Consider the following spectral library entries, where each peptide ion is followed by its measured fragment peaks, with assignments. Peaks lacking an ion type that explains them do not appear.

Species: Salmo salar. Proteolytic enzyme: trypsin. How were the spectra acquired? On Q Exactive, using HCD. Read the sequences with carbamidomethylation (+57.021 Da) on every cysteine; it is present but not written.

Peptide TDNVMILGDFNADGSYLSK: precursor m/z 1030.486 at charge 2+
147.1120=9[y1] 186.1235=14[int NV-CO] 214.1188=14[int NV] 217.0816=26[b2] 217.1368=6[int MI-CO]
230.0773=11[int DN] 231.1160=8[int VM] 234.1246=5[int FN-CO] 234.1448=35[y2] 245.1329=7[int MI]
262.1182=9[int FN] 303.1309=8[a3] 329.1451=24[int DNV] 331.1238=100[b3] 345.1584=11[int NVM]
347.2285=13[y3] 402.1978=60[a4] 413.1688=9[b4-NH3] 430.1922=98[b4] 458.2424=7[int NVMI]
533.2399=9[a5] 544.2096=40[b5-NH3] 561.2357=41[b5] 654.3412=69[y6] 657.2947=30[b6-NH3]
674.3174=41[b6] 769.3702=23[y7] 840.4117=25[y8] 954.4531=13[y9] 1101.5217=14[y10]
1216.5498=12[y11] 1255.5618=8[y12-H2O] 1273.5656=92[y12] 1386.6494=87[y13] 1499.7533=38[y14]
1630.7894=13[y15]
Certainty: 0.99

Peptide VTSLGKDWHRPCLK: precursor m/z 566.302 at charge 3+
129.1024=100[y1-H2O] 130.0867=8[y1-NH3] 147.1129=11[y1] 173.1286=92[a2] 183.1121=9[b2-H2O]
186.1237=20[int GK] 201.1230=34[b2] 258.0910=11[int PC] 270.1462=12[b3-H2O] 301.1531=10[int GKD]
498.7625=17[y7++] 499.6013=19[y12+++] 517.2847=18[y4] 648.8372=83[y10++] 673.3746=13[y5]
705.3743=42[y11++] 748.8893=71[y12++] 799.4190=38[y13++] 810.4401=19[y6]
Certainty: 0.99

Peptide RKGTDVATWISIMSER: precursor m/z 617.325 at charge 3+
159.0919=54[W immonium] 173.1282=8[int IS-CO] 175.1188=30[y1] 201.1230=7[int IS] 288.1346=8[int TW]
391.1913=6[y3] 406.2266=7[b8-H2O++] 499.2623=6[b9-H2O++] 522.2330=34[y4] 558.2993=31[b5]
635.3141=7[y5] 722.3488=100[y6] 728.3997=7[b7] 811.4397=10[b8-H2O] 829.4470=9[b8]
835.4319=44[y7]
Certainty: 0.99